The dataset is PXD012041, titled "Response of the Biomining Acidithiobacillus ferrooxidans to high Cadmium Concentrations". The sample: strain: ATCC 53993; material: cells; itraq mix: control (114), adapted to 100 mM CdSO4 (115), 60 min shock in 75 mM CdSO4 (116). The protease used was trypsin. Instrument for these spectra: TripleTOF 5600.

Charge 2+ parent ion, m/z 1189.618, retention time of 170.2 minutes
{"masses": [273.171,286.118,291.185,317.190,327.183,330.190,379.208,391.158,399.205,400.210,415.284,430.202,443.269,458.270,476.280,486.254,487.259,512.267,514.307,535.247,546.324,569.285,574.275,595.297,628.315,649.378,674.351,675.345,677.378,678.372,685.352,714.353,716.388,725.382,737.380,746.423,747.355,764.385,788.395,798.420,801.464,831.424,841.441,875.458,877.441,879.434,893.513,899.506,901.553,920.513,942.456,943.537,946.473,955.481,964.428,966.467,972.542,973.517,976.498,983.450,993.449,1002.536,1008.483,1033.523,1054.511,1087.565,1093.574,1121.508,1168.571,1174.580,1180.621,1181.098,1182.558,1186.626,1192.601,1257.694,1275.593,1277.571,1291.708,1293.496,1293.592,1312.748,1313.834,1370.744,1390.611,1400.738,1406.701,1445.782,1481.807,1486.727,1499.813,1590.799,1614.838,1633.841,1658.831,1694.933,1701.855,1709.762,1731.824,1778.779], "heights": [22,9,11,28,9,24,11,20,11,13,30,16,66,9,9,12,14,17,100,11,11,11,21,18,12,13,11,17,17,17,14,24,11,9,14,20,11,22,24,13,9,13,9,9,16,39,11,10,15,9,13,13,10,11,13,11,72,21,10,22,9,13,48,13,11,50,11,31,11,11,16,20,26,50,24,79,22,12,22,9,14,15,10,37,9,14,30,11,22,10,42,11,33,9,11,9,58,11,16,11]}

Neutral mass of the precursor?
2377.221 Da, found by subtracting 1.00728 from the m/z and multiplying the difference by 2.

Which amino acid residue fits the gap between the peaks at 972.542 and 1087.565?
The residue mass of aspartate (D) is 115.027, which matches the gap of 115.023.

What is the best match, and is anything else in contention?
[+144.1021]-QGLAYSDEIAVDALLTAADAAR - very strong

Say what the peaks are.
b_4 514.31 | y_13 1257.69 | y_10 972.54 | b_3 443.27 | y_17 1701.86 | y_11 1087.57 | y_12 1186.63 | b_8 1008.48 | y_15 1499.81 | b_7 879.43 | y_14 1370.74 | y_16 1614.84 | b_12 1406.70 | a_3 415.28 | y_3 317.19 | b_2 330.19 | b_10 1192.60 | b_1 273.17 | y_15-H2O 1481.81 | precursor-NH3²⁺ 1181.10 | y_7 675.35 | b_5 677.38 | precursor-H2O²⁺ 1180.62 | a_5 649.38 | b_10-H2O 1174.58 | b_14 1590.80

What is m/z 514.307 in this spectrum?
The peak at m/z 514.307 is b_4: the first 4 residues (QGLA), charge 1+.